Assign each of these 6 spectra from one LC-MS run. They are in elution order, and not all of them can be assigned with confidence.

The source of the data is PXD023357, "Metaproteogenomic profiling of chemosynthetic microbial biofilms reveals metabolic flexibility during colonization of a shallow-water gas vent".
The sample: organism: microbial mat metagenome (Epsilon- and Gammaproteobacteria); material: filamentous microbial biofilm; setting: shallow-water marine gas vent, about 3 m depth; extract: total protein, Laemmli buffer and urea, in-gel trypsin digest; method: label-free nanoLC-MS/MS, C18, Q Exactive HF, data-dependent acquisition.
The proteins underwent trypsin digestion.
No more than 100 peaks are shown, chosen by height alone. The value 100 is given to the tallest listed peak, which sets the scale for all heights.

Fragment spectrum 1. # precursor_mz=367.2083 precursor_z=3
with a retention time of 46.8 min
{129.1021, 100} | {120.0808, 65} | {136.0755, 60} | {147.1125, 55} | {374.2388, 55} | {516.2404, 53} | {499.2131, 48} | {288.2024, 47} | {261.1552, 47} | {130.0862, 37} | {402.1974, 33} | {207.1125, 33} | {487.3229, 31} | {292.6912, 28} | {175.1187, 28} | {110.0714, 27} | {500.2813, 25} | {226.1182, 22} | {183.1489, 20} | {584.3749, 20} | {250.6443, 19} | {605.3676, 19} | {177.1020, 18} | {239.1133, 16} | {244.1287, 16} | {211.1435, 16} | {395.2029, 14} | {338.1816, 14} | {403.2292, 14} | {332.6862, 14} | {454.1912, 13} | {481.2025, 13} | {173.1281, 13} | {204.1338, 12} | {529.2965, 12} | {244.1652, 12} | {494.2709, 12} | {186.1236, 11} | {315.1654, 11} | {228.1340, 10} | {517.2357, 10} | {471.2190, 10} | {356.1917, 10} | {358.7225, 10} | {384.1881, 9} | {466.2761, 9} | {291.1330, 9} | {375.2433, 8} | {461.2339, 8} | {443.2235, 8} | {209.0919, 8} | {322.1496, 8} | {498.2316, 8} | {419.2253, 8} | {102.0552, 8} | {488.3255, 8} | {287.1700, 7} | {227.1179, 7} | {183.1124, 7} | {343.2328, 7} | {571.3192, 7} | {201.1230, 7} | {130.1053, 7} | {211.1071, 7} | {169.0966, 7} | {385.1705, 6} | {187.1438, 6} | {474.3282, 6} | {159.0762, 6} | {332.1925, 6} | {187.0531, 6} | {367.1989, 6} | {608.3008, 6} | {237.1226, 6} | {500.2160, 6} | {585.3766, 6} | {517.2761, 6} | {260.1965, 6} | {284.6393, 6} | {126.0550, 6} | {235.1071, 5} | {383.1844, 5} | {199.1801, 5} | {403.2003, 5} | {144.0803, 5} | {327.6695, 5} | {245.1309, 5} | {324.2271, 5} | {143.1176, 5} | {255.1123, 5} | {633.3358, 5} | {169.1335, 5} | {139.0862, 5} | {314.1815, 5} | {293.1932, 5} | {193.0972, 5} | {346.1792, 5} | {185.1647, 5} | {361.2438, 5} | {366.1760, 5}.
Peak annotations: 147.1125 y_1, 261.1552 y_2, 374.2388 y_3, 487.3229 y_4, 244.1652 y_4++, 584.3749 y_5, 292.6912 y_5++, 186.1236 b_2, 287.1700 b_3, 402.1974 b_4, 516.2404 b_5, 129.1021 y_1-H2O, 130.0862 y_1-NH3, 244.1287 y_2-NH3, 169.0966 b_2-NH3, 384.1881 b_4-H2O, 385.1705 b_4-NH3, 498.2316 b_5-H2O, 499.2131 b_5-NH3, 324.2271 internal PIL, 130.1053 y_1-H2O isotope, 245.1309 y_2-NH3 isotope, 293.1932 y_5++ isotope, 375.2433 y_3 isotope, 403.2003 b_4 isotope, 488.3255 y_4 isotope, 500.2160 b_5-NH3 isotope, 585.3766 y_5 isotope
Likeliest peptide: KGTDNPILNK
Conf.: 50%
Alternatives: KGTDNPIINK 50%
The I/L forms fit the peaks equally well.

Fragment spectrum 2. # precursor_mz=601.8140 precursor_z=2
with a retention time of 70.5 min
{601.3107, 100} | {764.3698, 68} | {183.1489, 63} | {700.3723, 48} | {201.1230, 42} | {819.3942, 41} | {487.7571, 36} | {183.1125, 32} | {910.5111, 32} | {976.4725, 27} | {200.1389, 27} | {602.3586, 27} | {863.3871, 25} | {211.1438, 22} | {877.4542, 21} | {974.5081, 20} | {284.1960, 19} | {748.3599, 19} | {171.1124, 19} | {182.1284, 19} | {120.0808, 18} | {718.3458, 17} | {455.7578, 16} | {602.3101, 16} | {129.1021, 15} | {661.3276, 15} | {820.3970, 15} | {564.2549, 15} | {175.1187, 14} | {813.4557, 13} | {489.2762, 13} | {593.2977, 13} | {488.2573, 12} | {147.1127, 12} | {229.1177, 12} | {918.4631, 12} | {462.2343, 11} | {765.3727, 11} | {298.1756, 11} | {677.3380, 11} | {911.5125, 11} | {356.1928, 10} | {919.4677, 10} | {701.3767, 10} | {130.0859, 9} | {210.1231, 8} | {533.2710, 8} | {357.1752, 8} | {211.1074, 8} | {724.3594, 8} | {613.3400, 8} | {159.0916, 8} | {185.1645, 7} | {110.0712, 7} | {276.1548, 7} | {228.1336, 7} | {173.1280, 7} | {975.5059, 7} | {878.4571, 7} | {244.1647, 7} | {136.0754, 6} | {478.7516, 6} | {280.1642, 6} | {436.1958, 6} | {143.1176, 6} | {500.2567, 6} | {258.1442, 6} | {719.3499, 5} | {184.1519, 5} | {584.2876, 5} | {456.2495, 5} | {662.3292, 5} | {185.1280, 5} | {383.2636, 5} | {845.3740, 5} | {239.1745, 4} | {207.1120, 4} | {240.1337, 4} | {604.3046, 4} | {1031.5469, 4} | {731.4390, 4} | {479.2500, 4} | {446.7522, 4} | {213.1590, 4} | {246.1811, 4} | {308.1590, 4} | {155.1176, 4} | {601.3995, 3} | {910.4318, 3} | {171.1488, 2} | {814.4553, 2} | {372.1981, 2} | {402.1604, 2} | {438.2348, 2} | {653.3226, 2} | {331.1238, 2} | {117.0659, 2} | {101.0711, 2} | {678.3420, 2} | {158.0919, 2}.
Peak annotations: 175.1187 y_1, 436.1958 y_3, 564.2549 y_4, 677.3380 y_5, 764.3698 y_6, 877.4542 y_7, 974.5081 y_8, 487.7571 y_8++, 229.1177 b_2, 158.0919 y_1-NH3, 372.1981 y_3-CH4SO, 500.2567 y_4-CH4SO, 613.3400 y_5-CH4SO, 700.3723 y_6-CH4SO, 813.4557 y_7-CH4SO, 910.5111 y_8-CH4SO, 455.7578 y_8-CH4SO++, 478.7516 y_8-H2O++, 211.1074 b_2-H2O, 308.1590 b_3-H2O, 201.1230 a_2, 298.1756 a_3, 593.2977 p-NH3++, 356.1928 internal LQN, 101.0711 immonium Q, 479.2500 y_8-H2O++ isotope, 488.2573 y_8++ isotope, 678.3420 y_5 isotope, 701.3767 y_6-CH4SO isotope, 765.3727 y_6 isotope, 814.4553 y_7-CH4SO isotope, 878.4571 y_7 isotope, 911.5125 y_8-CH4SO isotope, 975.5059 y_8 isotope
Likeliest peptide: EVPLSLQNM[Oxidation]R
Conf.: 99%
Alternatives: none

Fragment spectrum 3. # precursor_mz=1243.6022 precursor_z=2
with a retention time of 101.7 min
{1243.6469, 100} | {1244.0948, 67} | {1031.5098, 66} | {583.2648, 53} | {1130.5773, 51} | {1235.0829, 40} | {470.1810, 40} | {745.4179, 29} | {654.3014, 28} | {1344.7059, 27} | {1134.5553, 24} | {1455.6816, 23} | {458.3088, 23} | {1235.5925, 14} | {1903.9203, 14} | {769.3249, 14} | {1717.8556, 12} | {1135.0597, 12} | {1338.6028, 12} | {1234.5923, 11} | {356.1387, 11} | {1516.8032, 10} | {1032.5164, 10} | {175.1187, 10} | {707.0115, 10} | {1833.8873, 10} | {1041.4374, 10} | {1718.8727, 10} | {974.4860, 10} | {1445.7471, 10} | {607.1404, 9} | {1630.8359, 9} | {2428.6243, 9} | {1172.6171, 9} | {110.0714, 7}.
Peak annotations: 175.1187 y_1, 458.3088 y_4, 745.4179 y_7, 974.4860 y_10, 1031.5098 y_11, 1130.5773 y_12, 1344.7059 y_14, 1445.7471 y_15, 1516.8032 y_16, 1630.8359 y_17, 1041.4374 b_10, 1455.6816 b_14, 1338.6028 b_13-H2O, 1234.5923 p-H2O++, 1235.0829 p-NH3++, 110.0714 immonium H, 1032.5164 y_11 isotope, 1235.5925 p-NH3++ isotope
Likeliest peptide: M[Oxidation]SHNIADANATTIVGGGDTADVALR
Conf.: 90%
Alternatives: none

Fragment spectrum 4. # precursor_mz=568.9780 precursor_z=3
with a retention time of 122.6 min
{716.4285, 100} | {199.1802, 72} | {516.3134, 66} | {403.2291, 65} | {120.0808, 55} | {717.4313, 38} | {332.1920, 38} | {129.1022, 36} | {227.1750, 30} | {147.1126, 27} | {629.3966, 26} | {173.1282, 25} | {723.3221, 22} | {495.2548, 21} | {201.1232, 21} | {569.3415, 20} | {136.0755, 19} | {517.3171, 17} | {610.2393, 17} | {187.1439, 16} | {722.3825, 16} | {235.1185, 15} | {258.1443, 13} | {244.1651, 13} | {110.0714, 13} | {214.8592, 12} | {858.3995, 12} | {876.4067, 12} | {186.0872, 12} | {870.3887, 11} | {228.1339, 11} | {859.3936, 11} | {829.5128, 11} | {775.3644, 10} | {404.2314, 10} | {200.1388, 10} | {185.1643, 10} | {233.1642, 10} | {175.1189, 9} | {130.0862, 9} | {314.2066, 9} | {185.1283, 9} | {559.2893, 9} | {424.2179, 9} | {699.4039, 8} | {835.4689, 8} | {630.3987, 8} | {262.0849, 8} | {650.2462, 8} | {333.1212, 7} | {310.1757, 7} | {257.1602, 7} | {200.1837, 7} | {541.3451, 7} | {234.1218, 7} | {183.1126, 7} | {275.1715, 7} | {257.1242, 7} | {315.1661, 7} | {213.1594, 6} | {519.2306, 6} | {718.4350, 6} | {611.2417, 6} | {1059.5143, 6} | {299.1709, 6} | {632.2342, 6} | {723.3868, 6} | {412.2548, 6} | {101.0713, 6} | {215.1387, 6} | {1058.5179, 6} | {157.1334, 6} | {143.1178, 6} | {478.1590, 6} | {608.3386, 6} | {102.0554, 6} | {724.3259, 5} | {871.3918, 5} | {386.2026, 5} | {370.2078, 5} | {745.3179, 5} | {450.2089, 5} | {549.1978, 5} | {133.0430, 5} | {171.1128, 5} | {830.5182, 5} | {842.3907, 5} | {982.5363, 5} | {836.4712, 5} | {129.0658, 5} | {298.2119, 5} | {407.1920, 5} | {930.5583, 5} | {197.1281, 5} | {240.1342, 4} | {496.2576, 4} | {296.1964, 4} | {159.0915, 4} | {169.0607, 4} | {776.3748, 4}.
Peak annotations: 147.1126 y_1, 275.1715 y_2, 332.1920 y_3, 403.2291 y_4, 516.3134 y_5, 629.3966 y_6, 716.4285 y_7, 829.5128 y_8, 930.5583 y_9, 227.1750 b_2, 298.2119 b_3, 412.2548 b_4, 559.2893 b_5, 775.3644 b_7, 876.4067 b_8, 129.1022 y_1-H2O, 130.0862 y_1-NH3, 257.1602 y_2-H2O, 258.1443 y_2-NH3, 315.1661 y_3-NH3, 386.2026 y_4-NH3, 699.4039 y_7-NH3, 858.3995 b_8-H2O, 1058.5179 b_10-H2O, 199.1802 a_2, 129.0658 internal AG, 157.1334 internal IA-CO, 173.1282 internal IS-CO, 183.1126 internal IS-H2O, 185.1283 internal IA, 186.0872 internal AN, 187.1439 internal TI-CO, 197.1281 internal TI-H2O, 201.1232 internal IS, 215.1387 internal TI, 257.1242 internal AGQ, 262.0849 internal NM[Oxidation], 296.1964 internal ISL-H2O, 299.1709 internal IAN, 314.2066 internal ISL, 333.1212 internal ANM[Oxidation], 370.2078 internal IAGQ, 478.1590 internal NM[Oxidation]TD, 101.0713 immonium Q, 200.1837 a_2 isotope, 404.2314 y_4 isotope, 517.3171 y_5 isotope, 630.3987 y_6 isotope, 717.4313 y_7 isotope, 718.4350 y_7 2nd isotope, 776.3748 b_7 isotope, 830.5182 y_8 isotope, 1059.5143 b_10-H2O isotope
Likeliest peptide: LIANM[Oxidation]TDTISLIAGQK
Conf.: 99%
Alternatives: none

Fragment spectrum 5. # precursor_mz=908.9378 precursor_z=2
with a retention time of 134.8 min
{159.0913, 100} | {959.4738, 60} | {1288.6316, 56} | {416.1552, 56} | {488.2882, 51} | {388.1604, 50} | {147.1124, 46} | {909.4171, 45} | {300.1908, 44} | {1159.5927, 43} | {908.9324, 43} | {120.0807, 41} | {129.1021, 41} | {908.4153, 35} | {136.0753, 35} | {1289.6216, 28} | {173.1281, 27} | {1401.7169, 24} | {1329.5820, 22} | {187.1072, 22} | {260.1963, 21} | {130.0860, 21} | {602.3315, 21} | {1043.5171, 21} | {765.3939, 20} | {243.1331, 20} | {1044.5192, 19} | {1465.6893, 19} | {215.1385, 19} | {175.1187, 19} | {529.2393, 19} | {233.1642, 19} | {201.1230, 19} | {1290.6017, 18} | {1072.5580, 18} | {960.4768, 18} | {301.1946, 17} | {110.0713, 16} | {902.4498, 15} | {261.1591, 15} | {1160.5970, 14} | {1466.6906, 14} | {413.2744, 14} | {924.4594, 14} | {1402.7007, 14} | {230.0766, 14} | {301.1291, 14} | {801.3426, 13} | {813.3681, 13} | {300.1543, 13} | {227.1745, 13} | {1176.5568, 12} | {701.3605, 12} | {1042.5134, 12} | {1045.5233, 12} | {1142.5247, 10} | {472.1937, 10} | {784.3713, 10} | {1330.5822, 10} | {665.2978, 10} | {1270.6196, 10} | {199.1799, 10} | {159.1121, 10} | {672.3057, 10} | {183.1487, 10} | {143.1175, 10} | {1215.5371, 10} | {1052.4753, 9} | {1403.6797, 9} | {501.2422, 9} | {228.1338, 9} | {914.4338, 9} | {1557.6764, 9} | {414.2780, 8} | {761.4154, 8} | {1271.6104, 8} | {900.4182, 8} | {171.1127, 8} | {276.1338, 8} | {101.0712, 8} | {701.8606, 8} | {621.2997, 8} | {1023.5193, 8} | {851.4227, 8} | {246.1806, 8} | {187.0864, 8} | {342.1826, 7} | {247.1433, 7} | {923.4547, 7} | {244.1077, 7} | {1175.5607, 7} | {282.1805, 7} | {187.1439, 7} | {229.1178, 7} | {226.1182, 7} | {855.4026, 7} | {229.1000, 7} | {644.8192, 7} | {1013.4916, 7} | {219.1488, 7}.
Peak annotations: 147.1124 y_1, 260.1963 y_2, 488.2882 y_4, 602.3315 y_5, 765.3939 y_6, 902.4498 y_7, 959.4738 y_8, 1072.5580 y_9, 1159.5927 y_10, 1288.6316 y_11, 644.8192 y_11++, 1401.7169 y_12, 701.3605 y_12++, 851.4227 y_15++, 230.0766 b_3, 416.1552 b_4, 529.2393 b_5, 1052.4753 b_10, 1215.5371 b_11, 1329.5820 b_12, 665.2978 b_12++, 1557.6764 b_14, 129.1021 y_1-H2O, 130.0860 y_1-NH3, 1270.6196 y_11-H2O, 388.1604 a_4, 501.2422 a_5, 900.4182 p-NH3++, 908.9324 p++, 143.1175 internal IG-CO, 171.1127 internal IG, 173.1281 internal SI-CO, 201.1230 internal SI, 215.1385 internal IE-CO, 229.1000 internal PM, 243.1331 internal IE, 244.1077 internal GW, 301.1291 internal HY, 342.1826 internal PMI, 472.1937 internal GHYN, 110.0713 immonium H, 136.0753 immonium Y, 159.0913 immonium W, 701.8606 y_12++ isotope, 960.4768 y_8 isotope, 1160.5970 y_10 isotope, 1330.5822 b_12 isotope
Likeliest peptide: DGGWIESIGHYNPMIK
Conf.: 99%
Alternatives: none

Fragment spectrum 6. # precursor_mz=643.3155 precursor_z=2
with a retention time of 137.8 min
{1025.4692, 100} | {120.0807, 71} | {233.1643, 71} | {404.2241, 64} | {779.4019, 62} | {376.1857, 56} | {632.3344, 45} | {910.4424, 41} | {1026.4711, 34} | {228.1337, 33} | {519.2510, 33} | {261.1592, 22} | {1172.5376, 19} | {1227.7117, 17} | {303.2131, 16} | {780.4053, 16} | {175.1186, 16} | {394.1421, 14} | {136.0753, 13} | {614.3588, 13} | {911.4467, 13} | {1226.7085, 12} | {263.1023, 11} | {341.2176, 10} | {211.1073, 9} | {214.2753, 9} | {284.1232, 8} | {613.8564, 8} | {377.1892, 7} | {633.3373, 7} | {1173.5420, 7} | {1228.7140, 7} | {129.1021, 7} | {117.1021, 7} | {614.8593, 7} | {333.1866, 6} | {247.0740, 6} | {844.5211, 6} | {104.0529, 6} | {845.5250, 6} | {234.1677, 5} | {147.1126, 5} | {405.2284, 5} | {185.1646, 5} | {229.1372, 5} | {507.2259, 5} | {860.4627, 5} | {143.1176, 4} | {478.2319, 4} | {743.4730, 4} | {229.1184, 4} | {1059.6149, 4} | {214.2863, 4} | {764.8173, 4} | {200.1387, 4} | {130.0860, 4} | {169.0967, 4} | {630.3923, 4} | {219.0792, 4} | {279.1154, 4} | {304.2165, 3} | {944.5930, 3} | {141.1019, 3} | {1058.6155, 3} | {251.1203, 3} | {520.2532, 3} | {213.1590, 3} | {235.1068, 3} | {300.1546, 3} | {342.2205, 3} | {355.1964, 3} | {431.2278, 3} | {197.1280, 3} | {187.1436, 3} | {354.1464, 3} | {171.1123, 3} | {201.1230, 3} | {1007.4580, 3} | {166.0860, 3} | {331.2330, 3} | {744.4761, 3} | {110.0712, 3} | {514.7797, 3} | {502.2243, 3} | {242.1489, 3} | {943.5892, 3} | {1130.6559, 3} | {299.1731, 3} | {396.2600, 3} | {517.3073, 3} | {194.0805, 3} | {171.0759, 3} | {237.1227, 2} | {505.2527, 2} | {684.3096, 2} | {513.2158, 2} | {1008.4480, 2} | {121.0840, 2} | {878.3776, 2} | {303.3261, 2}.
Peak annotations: 175.1186 y_1, 333.1866 y_3, 404.2241 y_4, 519.2510 y_5, 632.3344 y_6, 779.4019 y_7, 910.4424 y_8, 1025.4692 y_9, 1172.5376 y_10, 261.1592 b_2, 376.1857 b_3, 507.2259 b_4, 502.2243 y_5-NH3, 251.1203 y_5-H2O++, 1007.4580 y_9-H2O, 1008.4480 y_9-NH3, 233.1643 a_2, 201.1230 internal ID-CO, 219.0792 internal DM-CO, 229.1184 internal ID, 235.1068 internal FD-CO, 247.0740 internal DM, 263.1023 internal FD, 279.1154 internal MF, 300.1546 internal IDA, 394.1421 internal FDM, 104.0529 immonium M, 120.0807 immonium F, 121.0840 immonium F isotope, 234.1677 a_2 isotope, 377.1892 b_3 isotope, 405.2284 y_4 isotope, 520.2532 y_5 isotope, 633.3373 y_6 isotope, 780.4053 y_7 isotope, 911.4467 y_8 isotope, 1026.4711 y_9 isotope, 1173.5420 y_10 isotope
Likeliest peptide: LFDMFIDAGTR
Conf.: 99%
Alternatives: none